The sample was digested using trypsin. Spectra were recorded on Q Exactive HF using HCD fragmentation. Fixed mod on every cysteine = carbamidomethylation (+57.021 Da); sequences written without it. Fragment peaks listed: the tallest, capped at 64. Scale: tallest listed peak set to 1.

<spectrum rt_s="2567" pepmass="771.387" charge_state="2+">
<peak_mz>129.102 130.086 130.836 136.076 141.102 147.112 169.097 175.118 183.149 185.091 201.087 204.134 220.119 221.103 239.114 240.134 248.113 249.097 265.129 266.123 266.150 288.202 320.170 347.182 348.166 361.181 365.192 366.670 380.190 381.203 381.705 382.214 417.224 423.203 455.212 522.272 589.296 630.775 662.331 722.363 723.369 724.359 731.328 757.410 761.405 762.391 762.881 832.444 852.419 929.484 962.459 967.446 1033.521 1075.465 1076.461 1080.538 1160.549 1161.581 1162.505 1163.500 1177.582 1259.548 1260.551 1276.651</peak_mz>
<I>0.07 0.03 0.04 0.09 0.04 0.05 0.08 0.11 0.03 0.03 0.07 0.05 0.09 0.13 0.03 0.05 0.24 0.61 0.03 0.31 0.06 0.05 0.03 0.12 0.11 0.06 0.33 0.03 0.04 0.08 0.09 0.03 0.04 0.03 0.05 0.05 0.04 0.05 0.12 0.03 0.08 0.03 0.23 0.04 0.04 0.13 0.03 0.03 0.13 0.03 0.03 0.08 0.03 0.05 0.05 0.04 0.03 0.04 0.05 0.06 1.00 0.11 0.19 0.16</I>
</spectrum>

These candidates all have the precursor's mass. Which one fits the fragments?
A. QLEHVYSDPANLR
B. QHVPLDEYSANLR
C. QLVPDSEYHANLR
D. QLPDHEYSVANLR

It's B: QHVPLDEYSANLR.

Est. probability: 99%
Labelled peaks:
136.076,Imm-Y
175.118,y1
248.113,b2-H2O
249.097,b2-NH3
266.123,b2
288.202,y2
347.182,b3-H2O
348.166,b3-NH3
365.192,b3
455.212,int PLDE
589.296,y10(2+)
762.881,precursor-NH3(2+)
852.419,y7
967.446,y8
1080.538,y9
1160.549,y10-NH3
1177.582,y10
1276.651,y11